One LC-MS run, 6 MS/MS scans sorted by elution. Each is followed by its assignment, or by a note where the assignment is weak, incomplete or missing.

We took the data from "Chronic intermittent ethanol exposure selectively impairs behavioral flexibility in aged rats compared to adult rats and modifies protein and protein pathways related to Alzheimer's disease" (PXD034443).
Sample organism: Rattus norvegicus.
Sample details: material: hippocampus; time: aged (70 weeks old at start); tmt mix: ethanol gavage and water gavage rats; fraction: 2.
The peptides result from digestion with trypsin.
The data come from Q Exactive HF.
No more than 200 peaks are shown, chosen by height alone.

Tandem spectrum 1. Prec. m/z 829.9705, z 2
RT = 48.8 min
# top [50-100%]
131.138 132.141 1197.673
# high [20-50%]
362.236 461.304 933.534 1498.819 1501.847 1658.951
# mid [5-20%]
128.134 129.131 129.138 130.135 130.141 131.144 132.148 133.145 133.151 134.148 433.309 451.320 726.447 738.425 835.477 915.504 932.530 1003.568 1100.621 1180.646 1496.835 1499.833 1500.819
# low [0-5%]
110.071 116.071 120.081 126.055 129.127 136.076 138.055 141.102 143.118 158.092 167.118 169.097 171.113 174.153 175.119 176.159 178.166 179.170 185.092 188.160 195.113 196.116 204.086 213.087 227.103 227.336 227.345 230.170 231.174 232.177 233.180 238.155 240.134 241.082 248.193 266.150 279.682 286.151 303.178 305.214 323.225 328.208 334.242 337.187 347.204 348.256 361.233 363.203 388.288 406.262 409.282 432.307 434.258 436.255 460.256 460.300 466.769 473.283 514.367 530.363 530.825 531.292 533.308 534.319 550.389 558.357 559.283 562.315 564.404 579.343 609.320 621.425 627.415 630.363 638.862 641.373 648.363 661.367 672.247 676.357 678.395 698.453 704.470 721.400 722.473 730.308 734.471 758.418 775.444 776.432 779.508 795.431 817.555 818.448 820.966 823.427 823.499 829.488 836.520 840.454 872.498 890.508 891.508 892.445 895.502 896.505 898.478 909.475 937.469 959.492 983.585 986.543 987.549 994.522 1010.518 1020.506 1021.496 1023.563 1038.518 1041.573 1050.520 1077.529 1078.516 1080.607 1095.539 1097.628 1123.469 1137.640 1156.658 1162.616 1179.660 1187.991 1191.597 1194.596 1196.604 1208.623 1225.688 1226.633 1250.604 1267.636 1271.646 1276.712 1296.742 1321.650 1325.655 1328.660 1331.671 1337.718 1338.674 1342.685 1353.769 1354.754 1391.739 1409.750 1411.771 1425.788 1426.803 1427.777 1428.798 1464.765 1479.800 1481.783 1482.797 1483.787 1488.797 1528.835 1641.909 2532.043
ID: (tmtpro)-Q(deam)QNFNTGIK(tmtpro), good
Modified residues: a TMTpro tag on the N-terminus, deamidation on Q1 and a TMTpro tag on K9
Molecular formula: C61[13C]14H121N15[15N]4O22
Calculated monoisotopic mass: 1657.9285 Da
Bonds covered: 8 of 8
Neutral mass: 1657.926 Da
Labelled peaks:
- 132.14: tag reporter
- 131.14: tag reporter
- 433.31: y1-18
- 130.14: tag reporter
- 129.14: tag reporter
- 130.14: tag reporter
- 129.13: tag reporter
- 133.15: tag reporter
- 128.13: tag reporter
- 133.15: tag reporter
- 132.15: tag reporter
- 134.15: tag reporter
- 131.14: tag reporter
- 451.32: y1
- 1208.62: b8
- 621.43: y3
- 937.47: b5
- 823.43: b4
- 434.26: b1
- 305.21: whole tag
- 1095.54: b7
- 676.36: b3
- 795.43: a4
- 722.47: y4
- 1038.52: b6
- 562.32: b2
- 983.59: y6
- 836.52: y5
- 1225.69: y8
- 1097.63: y7
- 820.97: prec-18^2+
- 406.26: a1
- 564.40: y2
- 1010.52: a6
- 648.36: a3
- 1020.51: b6-18
- 1021.50: b6-17
- 1191.60: b8-17
- 120.08: immonium F
- 1078.52: b7-17
- 909.48: a5
- 534.32: a2
- 1077.53: b7-18
- 704.47: y4-18
- 129.13: tag reporter
- 1080.61: y7-17

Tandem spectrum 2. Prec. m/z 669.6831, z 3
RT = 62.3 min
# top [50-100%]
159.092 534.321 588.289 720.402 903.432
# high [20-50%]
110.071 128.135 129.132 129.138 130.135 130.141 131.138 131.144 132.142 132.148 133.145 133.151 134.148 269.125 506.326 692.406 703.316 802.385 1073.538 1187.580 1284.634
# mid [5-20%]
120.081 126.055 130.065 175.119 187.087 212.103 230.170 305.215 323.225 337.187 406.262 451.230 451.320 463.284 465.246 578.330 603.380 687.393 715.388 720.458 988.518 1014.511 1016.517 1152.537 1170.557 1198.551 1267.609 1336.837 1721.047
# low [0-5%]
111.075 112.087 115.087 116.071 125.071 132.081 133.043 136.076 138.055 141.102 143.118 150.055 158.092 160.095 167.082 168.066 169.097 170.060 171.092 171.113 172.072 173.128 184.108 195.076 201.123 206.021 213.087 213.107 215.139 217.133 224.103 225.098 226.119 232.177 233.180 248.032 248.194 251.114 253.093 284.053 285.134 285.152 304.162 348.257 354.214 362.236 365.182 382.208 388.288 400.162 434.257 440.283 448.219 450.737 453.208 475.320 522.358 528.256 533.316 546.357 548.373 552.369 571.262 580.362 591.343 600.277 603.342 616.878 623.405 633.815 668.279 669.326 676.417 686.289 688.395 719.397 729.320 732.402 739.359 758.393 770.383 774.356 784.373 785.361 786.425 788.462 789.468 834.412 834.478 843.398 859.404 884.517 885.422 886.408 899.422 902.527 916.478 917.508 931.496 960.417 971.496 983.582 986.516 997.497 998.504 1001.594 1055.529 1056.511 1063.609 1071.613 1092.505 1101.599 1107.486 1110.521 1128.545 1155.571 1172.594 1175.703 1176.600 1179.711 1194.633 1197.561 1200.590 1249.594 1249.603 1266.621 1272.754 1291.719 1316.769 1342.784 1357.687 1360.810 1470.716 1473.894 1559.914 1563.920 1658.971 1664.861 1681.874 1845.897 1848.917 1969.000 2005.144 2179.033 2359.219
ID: (tmtpro)-TGAWPNGLTVDHFER at M+3, firm
Modified residues: a TMTpro tag on the N-terminus
Molecular formula: C84[13C]7H135N23[15N]2O26
Calculated monoisotopic mass: 2003.0186 Da
Bonds covered: 14 of 14
Neutral mass: 2006.027 Da (M+3 peak)
Labelled peaks:
- 534.32: b3
- 720.40: b4
- 903.43: y7
- 588.29: y4
- 159.09: immonium W
- 128.14: tag reporter
- 130.14: tag reporter
- 129.13: tag reporter
- 134.15: tag reporter
- 692.41: a4
- 133.15: tag reporter
- 130.14: tag reporter
- 132.15: tag reporter
- 129.14: tag reporter
- 131.14: tag reporter
- 131.14: tag reporter
- 132.14: tag reporter
- 133.15: tag reporter
- 1284.63: y11
- 703.32: y5
- 1073.54: y9
- 1187.58: y10
- 802.39: y6
- 110.07: immonium H
- 506.33: a3
- 269.13: internal PNG
- 463.28: b2
- 1267.61: y11-17
- 212.10: internal PN
- 988.52: b7
- 175.12: y1
- 1016.52: y8
- 1170.56: y10-17
- 406.26: b1
- 305.22: whole tag
- 451.23: y3
- 120.08: immonium F
- 160.10: immonium W M+1
- 886.41: y7-17
- 173.13: internal TV-28
- 885.42: y7-18
- 571.26: y4-17
- 304.16: y2
- 285.13: internal HF
- 686.29: y5-17
- 931.50: b6
- 184.11: internal PN-28
- 253.09: internal DH
- 382.21: internal PNGL
- 1056.51: y9-17
- 1055.53: y9-18
- 143.12: internal GL-28
- 172.07: internal NG
- 453.21: internal TVDH
- 785.36: y6-17
- 971.50: b7-17
- 400.16: internal DHF
- 1266.62: y11-18
- 158.09: y1-17
- 111.08: immonium H M+1
- 633.82: y11-18^2+
- 998.50: y8-18
- 1470.72: y12
- 201.12: internal TV
- 1101.60: b8
- 784.37: y6-18
- 225.10: internal DH-28
- 226.12: y3^2+
- 213.11: internal PN M+1
- 112.09: immonium R-17
- 171.11: internal GL
- 215.14: internal LT

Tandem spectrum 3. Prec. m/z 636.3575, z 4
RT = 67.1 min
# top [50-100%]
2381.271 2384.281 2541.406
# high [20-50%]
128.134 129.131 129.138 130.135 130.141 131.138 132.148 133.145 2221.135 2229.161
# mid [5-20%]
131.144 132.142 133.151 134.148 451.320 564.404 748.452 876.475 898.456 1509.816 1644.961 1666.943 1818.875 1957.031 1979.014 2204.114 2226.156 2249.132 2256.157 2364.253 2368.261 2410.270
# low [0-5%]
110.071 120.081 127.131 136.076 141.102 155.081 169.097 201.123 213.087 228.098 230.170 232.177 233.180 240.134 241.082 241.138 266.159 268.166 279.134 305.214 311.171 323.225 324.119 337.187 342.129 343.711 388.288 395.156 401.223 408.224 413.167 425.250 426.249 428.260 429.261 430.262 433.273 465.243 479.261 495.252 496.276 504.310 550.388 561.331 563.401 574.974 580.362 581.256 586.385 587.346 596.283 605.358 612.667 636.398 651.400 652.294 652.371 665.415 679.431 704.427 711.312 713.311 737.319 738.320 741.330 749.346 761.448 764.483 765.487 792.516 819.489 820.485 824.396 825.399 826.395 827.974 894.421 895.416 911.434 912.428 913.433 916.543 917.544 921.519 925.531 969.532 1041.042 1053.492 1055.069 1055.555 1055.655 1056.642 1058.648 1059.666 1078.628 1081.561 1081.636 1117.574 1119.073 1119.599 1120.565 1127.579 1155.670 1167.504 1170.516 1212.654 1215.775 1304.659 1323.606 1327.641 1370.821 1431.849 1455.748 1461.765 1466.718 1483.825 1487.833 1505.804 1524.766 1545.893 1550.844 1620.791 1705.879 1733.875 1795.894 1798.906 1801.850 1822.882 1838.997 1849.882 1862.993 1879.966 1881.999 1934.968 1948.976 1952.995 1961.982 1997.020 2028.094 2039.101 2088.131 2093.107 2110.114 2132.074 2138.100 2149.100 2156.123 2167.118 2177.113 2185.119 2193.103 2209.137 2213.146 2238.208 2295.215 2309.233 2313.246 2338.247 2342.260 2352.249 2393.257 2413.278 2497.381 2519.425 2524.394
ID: (tmtpro)-QATVGDVNTDRPGLLDLK(tmtpro) and a sodium ion in place of a proton (+21.982 Da), position not fixed by the fragments, tentative
Neutral mass: 2541.401 Da
Labelled peaks:
- 128.13: tag reporter
- 129.13: tag reporter
- 130.14: tag reporter
- 131.14: tag reporter
- 130.14: tag reporter
- 132.15: tag reporter
- 133.15: tag reporter
- 129.14: tag reporter
- 133.15: tag reporter
- 131.14: tag reporter
- 132.14: tag reporter
- 134.15: tag reporter
- 1979.01: b16
- 451.32: y1
- 1644.96: y12
- 564.40: y2
- 898.46: b6
- 1215.78: y8
- 1620.79: b13-17
- 1327.64: b10
- 679.43: y3
- 1059.67: y7
- 1733.88: b14-17
- 305.21: whole tag
- 605.36: b3
- 433.27: b1
- 1961.98: b16-17
- 504.31: b2
- 1466.72: b11-17
- 792.52: y4
- 1839.00: y14
- 587.35: b3-18
- 2093.11: y17-17
- 704.43: b4
- 1545.89: y11
- 1431.85: y10
- 2039.10: y16
- 969.53: y15^2+
- 761.45: b5
- 127.13: tag reporter

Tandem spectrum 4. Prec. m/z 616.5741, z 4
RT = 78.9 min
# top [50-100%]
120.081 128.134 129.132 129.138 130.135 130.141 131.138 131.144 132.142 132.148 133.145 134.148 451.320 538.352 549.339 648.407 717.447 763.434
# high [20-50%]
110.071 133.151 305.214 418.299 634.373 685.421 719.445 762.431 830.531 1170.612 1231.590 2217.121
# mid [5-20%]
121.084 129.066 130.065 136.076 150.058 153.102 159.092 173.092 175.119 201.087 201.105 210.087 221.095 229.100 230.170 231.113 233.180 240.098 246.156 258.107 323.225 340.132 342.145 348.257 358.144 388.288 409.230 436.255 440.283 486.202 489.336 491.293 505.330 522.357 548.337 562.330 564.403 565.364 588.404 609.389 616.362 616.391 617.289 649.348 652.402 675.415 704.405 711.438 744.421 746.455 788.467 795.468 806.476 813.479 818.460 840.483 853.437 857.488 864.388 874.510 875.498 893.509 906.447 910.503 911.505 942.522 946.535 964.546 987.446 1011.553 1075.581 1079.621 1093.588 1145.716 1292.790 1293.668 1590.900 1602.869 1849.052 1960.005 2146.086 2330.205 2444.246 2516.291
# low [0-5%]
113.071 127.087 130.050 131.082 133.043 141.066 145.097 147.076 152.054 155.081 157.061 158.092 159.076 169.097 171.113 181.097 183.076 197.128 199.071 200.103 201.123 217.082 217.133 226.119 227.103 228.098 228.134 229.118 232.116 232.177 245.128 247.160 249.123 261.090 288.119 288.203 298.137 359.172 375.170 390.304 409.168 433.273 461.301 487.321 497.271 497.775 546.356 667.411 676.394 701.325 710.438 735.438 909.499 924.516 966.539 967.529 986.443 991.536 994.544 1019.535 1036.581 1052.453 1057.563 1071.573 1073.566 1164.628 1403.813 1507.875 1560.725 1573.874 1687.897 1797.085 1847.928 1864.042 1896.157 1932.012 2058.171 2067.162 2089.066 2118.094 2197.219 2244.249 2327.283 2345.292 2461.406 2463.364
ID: (tmtpro)-MLVASSAEAEPMEQFSK(tmtpro), firm
Modified residues: a TMTpro tag on the N-terminus and a TMTpro tag on K17
Molecular formula: C95[13C]14H177N21[15N]4O34S2
Calculated monoisotopic mass: 2462.2682 Da
Bonds covered: 16 of 16
Neutral mass: 2462.267 Da
Labelled peaks:
- 120.08: immonium F
- 648.41: b3
- 451.32: y1
- 538.35: y2
- 131.14: tag reporter
- 132.14: tag reporter
- 132.15: tag reporter
- 130.14: tag reporter
- 133.15: tag reporter
- 549.34: b2
- 128.13: tag reporter
- 134.15: tag reporter
- 129.13: tag reporter
- 129.14: tag reporter
- 130.14: tag reporter
- 131.14: tag reporter
- 719.45: b4
- 133.15: tag reporter
- 685.42: y3
- 305.21: whole tag
- 1170.61: y7
- 875.50: b6-18
- 358.14: internal EPM
- 436.26: b1
- 788.47: b5-18
- 946.54: b7-18
- 121.08: immonium F M+1
- 806.48: b5
- 813.48: y4
- 1293.67: b10
- 486.20: internal PMEQ
- 1093.59: b8
- 942.52: y5
- 1075.58: b8-18
- 893.51: b6
- 795.47: y4-18
- 964.55: b7
- 340.13: internal EPM-18
- 1164.63: b9
- 1073.57: y6
- 288.12: internal SAE
- 667.41: y3-18
- 924.52: y5-18
- 298.14: internal AEP

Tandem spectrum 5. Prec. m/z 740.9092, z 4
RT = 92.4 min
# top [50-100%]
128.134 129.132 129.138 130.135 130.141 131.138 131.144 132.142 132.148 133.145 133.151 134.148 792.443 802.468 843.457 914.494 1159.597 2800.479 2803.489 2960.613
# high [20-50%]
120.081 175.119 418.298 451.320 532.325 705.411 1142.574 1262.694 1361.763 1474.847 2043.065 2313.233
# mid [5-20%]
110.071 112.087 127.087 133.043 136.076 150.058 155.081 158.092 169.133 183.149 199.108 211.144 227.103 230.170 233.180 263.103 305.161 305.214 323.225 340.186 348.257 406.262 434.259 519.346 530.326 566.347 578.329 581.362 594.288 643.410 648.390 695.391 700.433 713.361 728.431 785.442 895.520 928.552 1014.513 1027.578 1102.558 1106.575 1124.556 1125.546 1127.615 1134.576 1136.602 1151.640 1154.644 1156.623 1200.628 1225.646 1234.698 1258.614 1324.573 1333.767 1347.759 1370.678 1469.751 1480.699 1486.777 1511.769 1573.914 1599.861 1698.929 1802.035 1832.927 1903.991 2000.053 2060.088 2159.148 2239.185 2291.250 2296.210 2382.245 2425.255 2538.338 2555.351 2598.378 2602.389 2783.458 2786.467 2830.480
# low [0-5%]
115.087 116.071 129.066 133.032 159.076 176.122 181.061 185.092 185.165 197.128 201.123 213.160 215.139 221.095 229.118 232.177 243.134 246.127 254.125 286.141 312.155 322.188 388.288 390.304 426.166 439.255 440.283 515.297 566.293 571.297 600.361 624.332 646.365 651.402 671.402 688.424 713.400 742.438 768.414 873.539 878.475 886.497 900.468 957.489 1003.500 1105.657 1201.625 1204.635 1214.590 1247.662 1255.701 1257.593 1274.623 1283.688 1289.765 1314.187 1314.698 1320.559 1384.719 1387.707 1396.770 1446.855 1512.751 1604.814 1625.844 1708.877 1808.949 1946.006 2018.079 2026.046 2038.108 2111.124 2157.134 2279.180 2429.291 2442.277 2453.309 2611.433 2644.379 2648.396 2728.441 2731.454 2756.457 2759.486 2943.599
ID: (tmtpro)-TLEGPVPLEVIVIDQNDNRPIFR plus a sodium ion in place of a proton (+21.982 Da), site not determined, good
Neutral mass: 2959.608 Da
Labelled peaks:
- 802.47: b5
- 128.13: tag reporter
- 132.15: tag reporter
- 129.13: tag reporter
- 133.15: tag reporter
- 130.14: tag reporter
- 130.14: tag reporter
- 131.14: tag reporter
- 129.14: tag reporter
- 131.14: tag reporter
- 133.15: tag reporter
- 134.15: tag reporter
- 2960.61: prec
- 1159.60: y9
- 132.14: tag reporter
- 120.08: immonium F
- 532.33: y4
- 2313.23: y20
- 175.12: y1
- 1262.69: b9
- 705.41: b4
- 2043.07: y17-17
- 1361.76: b10
- 1474.85: b11
- 1142.57: y9-17
- 785.44: y6-17
- 1802.04: b14
- 2060.09: y17
- 2296.21: y20-17
- 305.21: whole tag
- 648.39: b3
- 1573.91: b12
- 1014.51: y8-17
- 2239.19: y19-17
- 183.15: internal PL-28
- 2425.26: y21-17
- 519.35: b2
- 1698.93: y14
- 2538.34: y22-17
- 1469.75: y12-17
- 406.26: b1
- 1599.86: y13
- 2159.15: b17
- 1333.77: a10
- 1832.93: y15-17
- 1234.70: a9
- 155.08: internal GP
- 211.14: internal PL
- 1486.78: y12
- 305.16: y2-17
- 158.09: y1-17
- 112.09: immonium R-17
- 1370.68: y11-17
- 2555.35: y22
- 169.13: internal PV-28
- 127.09: internal GP-28
- 322.19: y2
- 1274.62: y10
- 2442.28: y21
- 1946.01: y16-17
- 1257.59: y10-17
- 243.13: internal LE
- 185.17: internal VI-28
- 515.30: y4-17
- 900.47: y7-17
- 688.42: y5
- 671.40: y5-17
- 571.30: y9-18^2+
- 1387.71: y11
- 229.12: internal ID
- 215.14: internal LE-28
- 197.13: internal PV
- 201.12: internal ID-28
- 1446.86: a11
- 213.16: internal VI
- 176.12: y1 M+1
- 2429.29: b19

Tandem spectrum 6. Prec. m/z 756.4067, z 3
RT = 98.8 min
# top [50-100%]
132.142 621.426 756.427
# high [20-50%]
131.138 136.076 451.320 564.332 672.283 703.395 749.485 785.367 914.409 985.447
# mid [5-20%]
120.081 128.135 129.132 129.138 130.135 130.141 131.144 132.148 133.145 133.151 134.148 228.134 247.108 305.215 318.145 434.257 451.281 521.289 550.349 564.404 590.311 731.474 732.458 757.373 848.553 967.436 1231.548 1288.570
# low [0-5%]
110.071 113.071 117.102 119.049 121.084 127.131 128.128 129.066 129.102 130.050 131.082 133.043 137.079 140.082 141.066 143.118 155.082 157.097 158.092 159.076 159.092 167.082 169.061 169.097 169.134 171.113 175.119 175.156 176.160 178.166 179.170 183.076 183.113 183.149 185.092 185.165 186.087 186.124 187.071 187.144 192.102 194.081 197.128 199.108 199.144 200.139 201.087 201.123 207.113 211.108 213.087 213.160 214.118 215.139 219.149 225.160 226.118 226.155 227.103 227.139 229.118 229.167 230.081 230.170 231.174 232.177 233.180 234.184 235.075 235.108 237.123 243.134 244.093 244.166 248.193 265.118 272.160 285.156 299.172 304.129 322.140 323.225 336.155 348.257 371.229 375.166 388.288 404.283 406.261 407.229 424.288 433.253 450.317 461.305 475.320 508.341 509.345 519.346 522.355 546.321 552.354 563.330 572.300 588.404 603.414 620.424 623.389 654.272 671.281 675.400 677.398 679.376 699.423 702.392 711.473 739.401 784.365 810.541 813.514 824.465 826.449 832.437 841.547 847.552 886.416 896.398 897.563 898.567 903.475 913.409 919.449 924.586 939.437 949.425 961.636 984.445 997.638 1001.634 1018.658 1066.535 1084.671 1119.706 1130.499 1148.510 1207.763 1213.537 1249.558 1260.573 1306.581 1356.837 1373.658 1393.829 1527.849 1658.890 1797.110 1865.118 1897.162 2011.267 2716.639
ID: (tmtpro)-ESC(triox)LEAYTGIVQGLK(tmtpro), good
Modified residues: a TMTpro tag on the N-terminus, trioxidation on C3 and a TMTpro tag on K15
Molecular formula: C86[13C]14H165N19[15N]4O33S
Calculated monoisotopic mass: 2266.2012 Da
Bonds covered: 14 of 14
Neutral mass: 2266.198 Da
Labelled peaks:
- 132.14: tag reporter
- 621.43: y3
- 914.41: b5
- 131.14: tag reporter
- 136.08: immonium Y
- 451.32: y1
- 785.37: b4
- 985.45: b6
- 672.28: b3
- 749.49: y4
- 130.14: tag reporter
- 130.14: tag reporter
- 133.15: tag reporter
- 848.55: y5
- 128.14: tag reporter
- 131.14: tag reporter
- 129.13: tag reporter
- 129.14: tag reporter
- 434.26: b1
- 132.15: tag reporter
- 564.40: y2
- 732.46: y4-17
- 134.15: tag reporter
- 133.15: tag reporter
- 1231.55: b8-18
- 731.47: y4-18
- 757.37: a4
- 521.29: b2
- 1288.57: b9-18
- 305.22: whole tag
- 247.11: internal YT-18
- 318.15: internal AYT-18
- 228.13: internal VQ
- 967.44: b6-18
- 654.27: b3-18
- 1148.51: b7
- 304.13: internal YTG-18
- 143.12: internal GI-28
- 272.16: internal TGI
- 285.16: internal VQG
- 1018.66: y7
- 1249.56: b8
- 186.09: internal QG
- 896.40: b5-18
- 159.08: internal TG
- 406.26: a1
- 265.12: internal YT
- 207.11: internal AY-28
- 137.08: immonium Y M+1
- 171.11: internal GI
- 1119.71: y8
- 185.17: internal IV-28
- 961.64: y6
- 215.14: internal LE-28
- 299.17: internal QGL
- 371.23: internal TGIV
- 1130.50: b7-18
- 141.07: internal TG-18
- 243.13: internal LE
- 336.16: internal AYT
- 603.41: y3-18
- 322.14: internal YTG
- 237.12: internal YT-28
- 127.13: tag reporter
- 886.42: a5
- 235.11: internal AY
- 128.13: tag reporter
- 213.16: internal IV
- 1001.63: y7-17
- 201.09: internal EA
- 200.14: internal VQ-28
- 131.08: internal TG-28
- 158.09: internal QG-28
- 183.08: internal EA-18
- 1306.58: b9